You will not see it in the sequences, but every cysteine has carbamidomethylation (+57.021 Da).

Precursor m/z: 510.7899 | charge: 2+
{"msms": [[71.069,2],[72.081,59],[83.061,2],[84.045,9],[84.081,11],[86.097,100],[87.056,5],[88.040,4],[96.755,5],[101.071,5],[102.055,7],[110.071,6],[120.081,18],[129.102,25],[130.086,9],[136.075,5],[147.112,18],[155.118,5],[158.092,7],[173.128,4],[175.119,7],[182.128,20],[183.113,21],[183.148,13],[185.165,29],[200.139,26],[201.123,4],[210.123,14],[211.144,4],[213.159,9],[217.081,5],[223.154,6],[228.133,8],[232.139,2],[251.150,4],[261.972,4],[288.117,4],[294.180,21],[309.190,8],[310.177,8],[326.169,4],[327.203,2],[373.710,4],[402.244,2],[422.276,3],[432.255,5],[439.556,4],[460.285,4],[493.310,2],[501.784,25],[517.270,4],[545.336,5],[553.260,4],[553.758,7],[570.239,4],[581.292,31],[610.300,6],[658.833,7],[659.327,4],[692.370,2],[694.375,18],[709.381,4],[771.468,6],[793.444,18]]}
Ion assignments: 72.081 imm. V | 84.045 imm. E-H2O | 84.081 imm. K-NH3 | 86.097 imm. L/I | 101.071 a1 | 102.055 imm. E | 120.081 imm. F | 129.102 y1-H2O | 130.086 y1-NH3 | 147.112 y1 | 185.165 internal VI-CO | 200.139 a2 | 210.123 b2-H2O | 213.159 internal VI | 217.081 internal SE | 228.133 b2 | 288.117 internal ASE | 294.180 y2 | 309.190 b3-H2O | 310.177 b3-NH3 | 327.203 b3 | 422.276 b4-H2O | 493.310 b5-H2O | 501.784 parent-H2O++ | 581.292 y5 | 694.375 y6 | 709.381 b7-H2O | 793.444 y7
Possible sequences:
1. QVVIASEFK (confidence 99%)
PTMs: none | Calculated mass: 1019.5651 Da | Precursor mass error: +0.1 ppm | Protein: Prostaglandin reductase 1 (TRIADDRAFT_28673, B3S436) | Position in protein: 5-13 | Precursor neutral mass: 1019.565 Da | Order taken from the database: Q1-V2, A5-E7

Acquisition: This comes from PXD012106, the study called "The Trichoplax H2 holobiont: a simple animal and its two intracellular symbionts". Sample source (organism): Trichoplax sp. H2. Conditions of this sample: material: whole animals. Protein cleavage by trypsin. Recorded with HCD fragmentation (instrument: Q Exactive).